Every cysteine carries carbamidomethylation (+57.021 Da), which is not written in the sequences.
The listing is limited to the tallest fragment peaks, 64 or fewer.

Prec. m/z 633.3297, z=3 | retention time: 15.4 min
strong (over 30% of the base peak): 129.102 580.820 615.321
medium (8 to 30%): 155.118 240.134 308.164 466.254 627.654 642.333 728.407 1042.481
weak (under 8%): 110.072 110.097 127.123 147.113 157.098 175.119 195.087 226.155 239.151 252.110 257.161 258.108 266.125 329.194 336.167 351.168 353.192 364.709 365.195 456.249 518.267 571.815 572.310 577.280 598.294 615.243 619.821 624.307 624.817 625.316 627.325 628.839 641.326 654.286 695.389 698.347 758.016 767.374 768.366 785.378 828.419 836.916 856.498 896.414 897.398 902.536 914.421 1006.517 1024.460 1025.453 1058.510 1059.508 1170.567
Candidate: (+26)-KATEGQGSEQKIPGATNR 75%
Fragment ions:
y6: 615.321
b12²⁺: 642.333
y7: 728.407
b10: 1042.481
b1: 155.118
y6²⁺: 308.164
precursor-NH3³⁺: 627.654
b9: 914.421
y5: 518.267
y1: 175.119
a1: 127.123
y6-NH3: 598.294
y8: 856.498
b10-NH3: 1025.453
b11: 1170.567
b8: 785.378
internal QK: 257.161
b6: 641.326
y16²⁺: 836.916
b2: 226.155
b4: 456.249
b7: 698.347
b9-H2O: 896.414
b11-NH3²⁺: 577.280
b9-NH3: 897.398
precursor-H2O³⁺: 627.325
y7²⁺: 364.709
b8-H2O: 767.374
internal EQ: 258.108

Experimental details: The sample was taken from Homo sapiens. Recorded for this sample: strain: LN308 glioblastoma cell line; material: conditioned medium (secretome); medium: serum-free DMEM; extract: ethanol-precipitated proteins, tryptic digest. The proteins had been digested by trypsin. Spectra from Q Exactive, fragmentation method HCD.